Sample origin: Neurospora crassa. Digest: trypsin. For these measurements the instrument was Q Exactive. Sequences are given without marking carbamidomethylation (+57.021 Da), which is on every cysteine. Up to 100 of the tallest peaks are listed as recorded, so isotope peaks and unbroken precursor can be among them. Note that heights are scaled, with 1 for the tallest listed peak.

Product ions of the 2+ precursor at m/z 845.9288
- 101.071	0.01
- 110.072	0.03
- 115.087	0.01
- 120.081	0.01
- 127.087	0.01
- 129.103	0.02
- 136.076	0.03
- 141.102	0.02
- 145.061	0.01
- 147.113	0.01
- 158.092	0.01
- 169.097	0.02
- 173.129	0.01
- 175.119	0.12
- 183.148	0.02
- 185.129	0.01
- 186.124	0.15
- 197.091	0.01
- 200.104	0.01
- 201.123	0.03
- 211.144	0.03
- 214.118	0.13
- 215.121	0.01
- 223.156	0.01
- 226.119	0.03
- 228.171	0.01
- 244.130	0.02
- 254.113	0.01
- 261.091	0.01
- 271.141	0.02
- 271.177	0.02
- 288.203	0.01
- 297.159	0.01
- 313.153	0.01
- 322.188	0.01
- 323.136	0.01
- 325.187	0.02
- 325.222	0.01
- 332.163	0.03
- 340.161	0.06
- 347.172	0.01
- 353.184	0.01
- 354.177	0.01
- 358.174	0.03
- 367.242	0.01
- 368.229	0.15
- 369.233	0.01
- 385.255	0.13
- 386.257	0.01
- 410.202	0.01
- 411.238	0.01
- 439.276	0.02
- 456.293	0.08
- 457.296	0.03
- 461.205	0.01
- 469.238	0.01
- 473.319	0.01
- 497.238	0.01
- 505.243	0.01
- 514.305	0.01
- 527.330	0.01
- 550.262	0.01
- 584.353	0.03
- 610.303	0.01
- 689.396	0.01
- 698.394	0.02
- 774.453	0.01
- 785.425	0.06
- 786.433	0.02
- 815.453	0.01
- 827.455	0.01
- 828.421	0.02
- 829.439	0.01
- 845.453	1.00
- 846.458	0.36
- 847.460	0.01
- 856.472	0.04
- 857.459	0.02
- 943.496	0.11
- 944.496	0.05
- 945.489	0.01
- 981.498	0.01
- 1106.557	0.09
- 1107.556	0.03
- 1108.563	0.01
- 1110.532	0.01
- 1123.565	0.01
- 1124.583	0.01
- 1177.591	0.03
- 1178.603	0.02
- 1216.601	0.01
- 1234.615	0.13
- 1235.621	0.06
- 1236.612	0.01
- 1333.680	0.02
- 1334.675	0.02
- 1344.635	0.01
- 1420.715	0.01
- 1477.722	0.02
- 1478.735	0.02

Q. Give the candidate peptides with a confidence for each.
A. NVGSVGAYSASNGAPAIR
Posterior probability: 0.98

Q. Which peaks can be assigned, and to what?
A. 136.076 -> imm(Y), 141.102 -> internal AP-CO, 145.061 -> internal GS, 158.092 -> y1-NH3, 169.097 -> internal AP, 175.119 -> y1, 185.129 -> internal AI, 186.124 -> a2, 197.091 -> b2-NH3, 214.118 -> b2, 215.121 -> b2 M+1, 226.119 -> internal GAP, 244.130 -> internal VGS, 254.113 -> b3-NH3, 271.141 -> b3, 271.177 -> y2-NH3, 288.203 -> y2, 340.161 -> b4-H2O, 358.174 -> b4, 456.293 -> y4, 457.296 -> y4 M+1, 497.238 -> b6-NH3, 527.330 -> y5, 584.353 -> y6, 698.394 -> y7, 785.425 -> y8, 786.433 -> y8 M+1, 856.472 -> y9, 943.496 -> y10, 944.496 -> y10 M+1, 1106.557 -> y11, 1107.556 -> y11 M+1, 1108.563 -> y11 M+2, 1177.591 -> y12, 1178.603 -> y12 M+1, 1216.601 -> y13-H2O, 1234.615 -> y13, 1235.621 -> y13 M+1, 1333.680 -> y14, 1334.675 -> y14 M+1, 1420.715 -> y15